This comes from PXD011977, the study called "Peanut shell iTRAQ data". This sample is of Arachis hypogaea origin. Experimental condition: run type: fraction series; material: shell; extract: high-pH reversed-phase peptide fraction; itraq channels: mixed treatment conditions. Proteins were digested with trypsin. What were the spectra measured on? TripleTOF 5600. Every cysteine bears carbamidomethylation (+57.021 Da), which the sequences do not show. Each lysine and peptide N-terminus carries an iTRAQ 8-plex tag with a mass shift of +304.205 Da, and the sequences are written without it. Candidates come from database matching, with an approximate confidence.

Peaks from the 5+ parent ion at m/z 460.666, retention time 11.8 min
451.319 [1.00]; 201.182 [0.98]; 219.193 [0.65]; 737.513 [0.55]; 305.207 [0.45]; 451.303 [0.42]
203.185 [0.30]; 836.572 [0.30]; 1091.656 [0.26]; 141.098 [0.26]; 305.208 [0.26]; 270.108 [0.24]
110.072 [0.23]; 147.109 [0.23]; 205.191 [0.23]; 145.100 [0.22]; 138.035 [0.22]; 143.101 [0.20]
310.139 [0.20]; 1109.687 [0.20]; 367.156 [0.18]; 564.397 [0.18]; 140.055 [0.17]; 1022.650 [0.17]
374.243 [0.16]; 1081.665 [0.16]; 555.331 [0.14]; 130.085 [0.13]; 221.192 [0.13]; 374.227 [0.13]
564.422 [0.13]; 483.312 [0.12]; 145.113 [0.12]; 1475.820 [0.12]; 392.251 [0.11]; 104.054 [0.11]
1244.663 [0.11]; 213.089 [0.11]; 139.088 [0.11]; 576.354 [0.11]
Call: KVEGSPPDGMELK (confidence 99%)
Modified residues: only the fixed ones
Share of listed intensity explained: 34%
Bonds covered: 8 of 12
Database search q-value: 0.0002
Precursor neutral mass: 2298.294 Da
Stretches of unproven order: P6-G9, M10-E11
Fragment matches: {"immonium M": 104.054, "internal-PDG": 270.108, "internal-PPD": 310.139, "y1+": 451.319, "b3++": 483.312, "y2+": 564.397, "b1+": 737.513, "b2+": 836.572, "b4+": 1022.650, "b5-H2O+": 1091.656, "b5+": 1109.687, "b9+": 1475.820}